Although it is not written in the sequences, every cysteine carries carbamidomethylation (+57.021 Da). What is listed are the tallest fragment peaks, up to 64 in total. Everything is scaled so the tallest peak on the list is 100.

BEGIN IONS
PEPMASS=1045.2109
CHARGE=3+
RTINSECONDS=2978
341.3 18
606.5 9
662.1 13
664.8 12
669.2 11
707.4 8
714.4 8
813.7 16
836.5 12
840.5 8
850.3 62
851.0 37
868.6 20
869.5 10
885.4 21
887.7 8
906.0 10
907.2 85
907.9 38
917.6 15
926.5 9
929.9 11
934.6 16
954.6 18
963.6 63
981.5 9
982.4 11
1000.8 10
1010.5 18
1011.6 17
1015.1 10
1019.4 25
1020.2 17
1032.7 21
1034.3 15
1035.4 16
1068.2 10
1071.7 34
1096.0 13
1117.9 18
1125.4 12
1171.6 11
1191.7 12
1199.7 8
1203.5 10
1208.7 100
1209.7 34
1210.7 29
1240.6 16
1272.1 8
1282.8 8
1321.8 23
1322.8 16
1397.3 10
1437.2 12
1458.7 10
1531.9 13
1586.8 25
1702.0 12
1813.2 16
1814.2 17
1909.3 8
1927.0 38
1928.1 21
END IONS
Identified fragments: {"341.3": "y(3) +PPK", "885.4": "y(8)", "1208.7": "y(11) +PLL", "1321.8": "y(12) +L", "1071.7": "b(10)", "1586.8": "b(15)", "850.3": "b(16)++ +I", "907.2": "b(17)++ +I", "963.6": "b(18)++ +L", "1125.4": "b(21)++ +PLL", "1282.8": "b(24)++ +DSI", "1397.3": "b(26)++ +DN", "981.5": "y(9)-NH3", "1191.7": "y(11)-NH3", "714.4": "b(6)-NH3", "954.6": "b(18)-H2O++", "1209.7": "y(11) isotope", "1322.8": "y(12) isotope"}
Proposed sequence: EFPEIDLGVAGEAEEIILPLLDSIDNPPK (confidence 0.90)
Precursor mass error: -0.3 ppm; Share of listed intensity explained: 45%; Bonds covered: 8 of 28; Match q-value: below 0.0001; Order not fixed by the main ion series: E1-A10, G11-E15, P19-L21, D22-I24, D25-N26, P27-K29

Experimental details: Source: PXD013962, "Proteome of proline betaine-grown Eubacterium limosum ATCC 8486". The sample was taken from Eubacterium limosum. Experimental condition: strain: ATCC 8486; material: cells; medium: defined medium with 50 mM proline betaine; treatment: growth substrate proline betaine. The proteins had been digested by trypsin. Run on Orbitrap Fusion. Fragment m/z values are accurate only to about 0.5.